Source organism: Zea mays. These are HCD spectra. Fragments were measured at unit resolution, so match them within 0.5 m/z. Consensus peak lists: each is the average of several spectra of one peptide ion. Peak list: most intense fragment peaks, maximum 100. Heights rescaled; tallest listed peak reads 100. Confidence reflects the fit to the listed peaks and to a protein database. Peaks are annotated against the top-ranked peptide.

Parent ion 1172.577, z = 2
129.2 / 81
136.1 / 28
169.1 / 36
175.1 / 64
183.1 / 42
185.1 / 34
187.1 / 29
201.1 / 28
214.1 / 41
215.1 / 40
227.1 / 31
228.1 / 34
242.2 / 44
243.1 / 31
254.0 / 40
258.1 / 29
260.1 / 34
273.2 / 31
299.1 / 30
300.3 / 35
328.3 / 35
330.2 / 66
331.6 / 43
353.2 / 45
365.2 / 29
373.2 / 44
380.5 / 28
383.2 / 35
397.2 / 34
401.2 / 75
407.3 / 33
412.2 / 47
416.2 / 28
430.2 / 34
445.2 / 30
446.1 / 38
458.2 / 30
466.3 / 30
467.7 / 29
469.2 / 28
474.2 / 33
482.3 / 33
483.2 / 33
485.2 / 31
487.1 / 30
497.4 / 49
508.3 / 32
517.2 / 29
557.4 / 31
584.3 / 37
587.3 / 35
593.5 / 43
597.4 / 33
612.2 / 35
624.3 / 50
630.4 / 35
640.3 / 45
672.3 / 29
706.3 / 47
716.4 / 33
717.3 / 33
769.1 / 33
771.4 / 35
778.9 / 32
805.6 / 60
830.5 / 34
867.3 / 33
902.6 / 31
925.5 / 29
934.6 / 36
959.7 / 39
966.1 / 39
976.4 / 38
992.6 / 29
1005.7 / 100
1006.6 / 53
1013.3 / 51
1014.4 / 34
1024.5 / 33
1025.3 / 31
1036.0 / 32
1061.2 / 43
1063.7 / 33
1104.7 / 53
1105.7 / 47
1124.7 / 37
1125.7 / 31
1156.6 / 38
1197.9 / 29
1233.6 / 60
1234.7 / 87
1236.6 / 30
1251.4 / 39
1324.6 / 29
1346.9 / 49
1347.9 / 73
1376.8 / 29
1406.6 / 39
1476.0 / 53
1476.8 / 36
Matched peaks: 175.1 [y1], 593.5 [y5], 706.3 [y6], 805.6 [y7], 934.6 [y8], 1005.7 [y9], 1104.7 [y10], 1233.6 [y11], 1346.9 [y12], 1476.0 [y13], 867.3 [y15++], 185.1 [b2], 612.2 [b5], 401.2 [b4-H3PO4], 771.4 [b7-H3PO4], 1006.6 [y9 isotope], 1476.8 [y13 isotope]
Best hit: SPS(ph)FIQEEIEVAEVLFGLTR, leaning, 70%; alternatively S(ph)PSFIQEEIEVAEVLFGLTR, doubtful, 30%
Positional isomers that this scan does not fully resolve.